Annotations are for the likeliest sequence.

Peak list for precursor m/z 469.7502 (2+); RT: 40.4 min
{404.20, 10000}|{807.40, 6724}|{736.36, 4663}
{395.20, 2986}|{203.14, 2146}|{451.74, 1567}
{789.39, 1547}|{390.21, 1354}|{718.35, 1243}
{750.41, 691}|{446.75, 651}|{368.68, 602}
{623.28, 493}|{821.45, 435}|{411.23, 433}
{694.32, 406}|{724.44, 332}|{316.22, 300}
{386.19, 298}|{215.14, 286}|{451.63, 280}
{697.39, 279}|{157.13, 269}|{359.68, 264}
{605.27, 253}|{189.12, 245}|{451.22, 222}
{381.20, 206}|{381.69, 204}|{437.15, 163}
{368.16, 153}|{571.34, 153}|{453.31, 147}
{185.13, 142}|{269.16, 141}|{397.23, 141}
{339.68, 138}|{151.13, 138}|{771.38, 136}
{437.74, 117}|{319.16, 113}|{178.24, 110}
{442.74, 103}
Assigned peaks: [(185.13, "y2-H2O"), (203.14, "y2"), (316.22, "y3"), (359.68, "b7-H2O^2"), (368.16, "b3"), (368.68, "b7^2"), (395.20, "b8-H2O^2"), (404.20, "b8^2"), (571.34, "y6"), (605.27, "b6-H2O"), (623.28, "b6"), (718.35, "b7-H2O"), (736.36, "b7"), (789.39, "b8-H2O"), (807.40, "b8")]
Assignment: EHTPSALAI (prob. 99%)
Modifications: none; Monoisotopic mass: 937.4869 Da; Precursor mass error: -1.1 ppm; Matched intensity: 77%; Bond coverage: 4 of 8; From protein: Fructose-bisphosphate aldolase A (ALDOA, P04075); Location: 156-164; Precursor neutral mass: 937.486 Da

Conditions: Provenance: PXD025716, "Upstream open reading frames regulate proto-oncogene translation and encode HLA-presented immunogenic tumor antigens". The sample was obtained from Homo sapiens. The sample: material: CD34-enriched hematopoietic progenitor cells from mobilized blood; clinical group: benign (no hematological malignancy); extract: HLA class I peptides (W6/32 immunoaffinity); method: nano-LC-MS/MS, Orbitrap Fusion Lumos, CID, positive. The workflow contained no protease digestion step. The data were collected using CID fragmentation.